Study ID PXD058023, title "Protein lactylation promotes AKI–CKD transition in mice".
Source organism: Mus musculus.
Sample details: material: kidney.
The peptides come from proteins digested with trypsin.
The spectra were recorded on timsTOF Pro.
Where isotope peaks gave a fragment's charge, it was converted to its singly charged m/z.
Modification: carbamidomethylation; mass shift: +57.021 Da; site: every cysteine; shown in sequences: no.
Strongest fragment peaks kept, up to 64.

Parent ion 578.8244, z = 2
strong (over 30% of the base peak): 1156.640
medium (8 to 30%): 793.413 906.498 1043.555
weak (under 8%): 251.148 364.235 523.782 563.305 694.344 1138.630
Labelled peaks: 251.148 is b2; 364.235 is b3; 563.305 is y4; 694.344 is y5; 793.413 is y6; 906.498 is y7; 1043.555 is y8; 1156.640 is p
Putative peptide: IHIVMK(hib)SDK
Conf.: good, 85%
Competing matches: none in contention
Modified residues: hydroxyisobutyrylation on K6; Monoisotopic mass: 1155.6322 Da; Error: +1.8 ppm; Explained intensity: 98%; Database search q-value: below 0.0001; Protein: U6 snRNA-associated Sm-like protein LSm5 (Lsm5, P62322); Protein positions: 26-34; Residues whose order the peaks leave open: K6-K9